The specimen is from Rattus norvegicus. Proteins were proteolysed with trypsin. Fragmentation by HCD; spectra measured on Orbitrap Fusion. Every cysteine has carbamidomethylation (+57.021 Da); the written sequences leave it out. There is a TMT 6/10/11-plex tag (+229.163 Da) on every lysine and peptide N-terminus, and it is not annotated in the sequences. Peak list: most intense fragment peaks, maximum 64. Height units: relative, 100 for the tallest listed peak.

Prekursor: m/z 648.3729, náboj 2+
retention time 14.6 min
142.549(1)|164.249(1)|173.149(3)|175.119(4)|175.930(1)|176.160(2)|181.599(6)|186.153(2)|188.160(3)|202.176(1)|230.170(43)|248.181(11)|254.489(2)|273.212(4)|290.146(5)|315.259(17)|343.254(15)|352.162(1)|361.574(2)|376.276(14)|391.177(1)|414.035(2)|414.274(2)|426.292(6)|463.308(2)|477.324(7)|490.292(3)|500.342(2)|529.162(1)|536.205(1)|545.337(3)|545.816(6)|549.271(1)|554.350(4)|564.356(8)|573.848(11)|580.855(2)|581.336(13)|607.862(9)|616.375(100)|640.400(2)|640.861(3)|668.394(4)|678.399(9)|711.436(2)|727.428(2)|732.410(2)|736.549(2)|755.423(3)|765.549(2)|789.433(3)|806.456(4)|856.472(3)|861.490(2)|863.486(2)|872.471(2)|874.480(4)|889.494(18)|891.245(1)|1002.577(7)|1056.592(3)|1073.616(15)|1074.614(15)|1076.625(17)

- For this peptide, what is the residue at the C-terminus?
  Lysine, K.

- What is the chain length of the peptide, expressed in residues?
  It contains 7 residues.

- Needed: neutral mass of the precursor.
  1294.731 Da, i.e. (m/z − 1.00728) × 2.

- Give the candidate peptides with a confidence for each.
  LM[+15.9949]QNSTK
Probability: 0.99
Alternative assignments: none close

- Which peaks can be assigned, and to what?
  230.170 [whole tag], 315.259 [a1], 343.254 [b1], 376.276 [y1], 426.292 [b2-CH4SO], 477.324 [y2], 490.292 [b2], 554.350 [b3-CH4SO], 564.356 [y3], 616.375 [p-CH4SO++], 668.394 [b4-CH4SO], 678.399 [y4], 755.423 [b5-CH4SO], 789.433 [y5-NH3], 806.456 [y5], 856.472 [b6-CH4SO], 889.494 [y6-CH4SO]

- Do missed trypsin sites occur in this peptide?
  None present.

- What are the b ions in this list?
  b1 and b2.